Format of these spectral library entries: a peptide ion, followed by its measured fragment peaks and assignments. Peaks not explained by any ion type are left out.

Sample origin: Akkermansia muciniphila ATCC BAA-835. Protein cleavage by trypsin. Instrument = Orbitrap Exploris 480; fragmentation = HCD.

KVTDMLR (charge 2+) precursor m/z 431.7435
[101.107,5] "a1"
[104.053,2] "immonium M"
[158.092,2] "y1-NH3"
[173.128,1] "internal VT-CO"
[175.119,12] "y1"
[200.175,2] "a2"
[201.123,3] "internal VT"
[210.160,3] "b2-H2O"
[211.143,3] "b2-NH3"
[228.170,5] "b2"
[271.176,2] "y2-NH3"
[288.204,2] "y2"
[348.122,2] "internal TDM"
[402.215,1] "y3-NH3"
[419.243,21] "y3"
[422.738,4] "p-H2O++"
[423.232,13] "p-NH3++"
[444.247,2] "b4"
[534.272,8] "y4"
[635.318,100] "y5"
[716.374,4] "y6-H2O"
[717.364,2] "y6-NH3"
[734.386,62] "y6"
Reliability: almost certain

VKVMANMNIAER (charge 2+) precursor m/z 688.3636
[104.053,9] "immonium M"
[175.119,42] "y1"
[228.171,33] "b2"
[327.239,21] "b3"
[602.332,9] "y5"
[638.828,31] "y11++"
[733.371,12] "y6"
[847.409,33] "y7"
[918.447,52] "y8"
[1049.487,87] "y9"
[1148.556,100] "y10"
Reliability: almost certain

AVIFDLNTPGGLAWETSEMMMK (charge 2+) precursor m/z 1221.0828
[120.081,11] "immonium F"
[129.102,11] "y1-H2O"
[143.118,10] "a2"
[147.113,6] "y1"
[159.091,5] "immonium W"
[171.113,22] "b2"
[216.098,7] "internal NT"
[256.129,7] "internal TPG"
[278.153,8] "y2"
[284.197,38] "b3"
[329.182,6] "internal LNT"
[376.187,42] "internal IFD"
[409.193,11] "y3"
[431.267,7] "b4"
[444.209,6] "internal DLNT"
[528.283,7] "b5-H2O"
[540.230,11] "y4"
[546.292,37] "b5"
[659.377,17] "b6"
[669.272,6] "y5"
[756.299,12] "y6"
[773.423,6] "b7"
[784.355,11] "y14++"
[856.454,8] "b8-H2O"
[857.345,20] "y7"
[874.471,24] "b8"
[883.382,5] "y16-NH3++"
[986.401,20] "y8"
[1172.479,21] "y9"
[1243.517,19] "y10"
[1356.608,7] "y11"
[1413.622,8] "y12"
[1470.654,12] "y13"
[1567.696,100] "y14"
[1668.750,15] "y15"
[1782.784,11] "y16"
Reliability: almost certain